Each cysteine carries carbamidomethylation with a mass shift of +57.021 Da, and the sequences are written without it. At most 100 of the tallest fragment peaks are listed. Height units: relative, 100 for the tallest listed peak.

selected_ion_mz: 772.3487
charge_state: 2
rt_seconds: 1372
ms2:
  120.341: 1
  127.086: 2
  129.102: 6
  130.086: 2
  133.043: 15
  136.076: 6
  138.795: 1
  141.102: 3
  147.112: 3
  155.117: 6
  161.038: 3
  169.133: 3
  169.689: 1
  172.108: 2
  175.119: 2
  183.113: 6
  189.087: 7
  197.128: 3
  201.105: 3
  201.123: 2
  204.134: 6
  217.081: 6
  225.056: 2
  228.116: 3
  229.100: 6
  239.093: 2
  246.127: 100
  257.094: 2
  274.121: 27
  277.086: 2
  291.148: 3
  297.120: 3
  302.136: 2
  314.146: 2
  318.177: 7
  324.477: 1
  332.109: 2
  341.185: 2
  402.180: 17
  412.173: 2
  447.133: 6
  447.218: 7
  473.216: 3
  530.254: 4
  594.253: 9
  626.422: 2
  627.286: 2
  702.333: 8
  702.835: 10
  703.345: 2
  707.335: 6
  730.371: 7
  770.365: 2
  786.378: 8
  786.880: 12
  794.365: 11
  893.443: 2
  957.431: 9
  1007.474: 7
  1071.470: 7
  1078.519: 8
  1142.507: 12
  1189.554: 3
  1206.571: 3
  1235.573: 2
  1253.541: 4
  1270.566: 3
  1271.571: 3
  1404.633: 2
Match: CIQANYSLM(+15.99)ENGK, confident, 99%
Mods: oxidation on M9
Calculated monoisotopic mass: 1542.6807 Da
Precursor mass error: +1.4 ppm
Intensity explained: 69%
Protein's organism: Homo sapiens
Stretches of unproven order: C1-I2
Labelled peaks:
mz,ion
147.112,y1
204.134,y2
318.177,y3
447.218,y4
594.253,y5
707.335,y6
794.365,y7
957.431,y8
1071.470,y9
1142.507,y10
1270.566,y11
274.121,b2
402.180,b3
473.216,b4
129.102,y1-H2O
130.086,y1-NH3
530.254,y5-CH4SO
730.371,y7-CH4SO
1007.474,y9-CH4SO
1078.519,y10-CH4SO
1206.571,y11-CH4SO
1253.541,y11-NH3
133.043,a1
246.127,a2
183.113,internal SL-H2O
201.123,internal SL
277.086,internal M(+15.99)E
314.146,internal QAN
136.076,imm. Y
1271.571,y11 iso1

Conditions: Sample source (organism): Homo sapiens. The sample: material: urine; clinical group: healthy; extract: protein fraction (ultrafiltration retentate, digested); fraction: fraction 3-5; method: LC-MS/MS, Q Exactive. The method of fragmentation was HCD.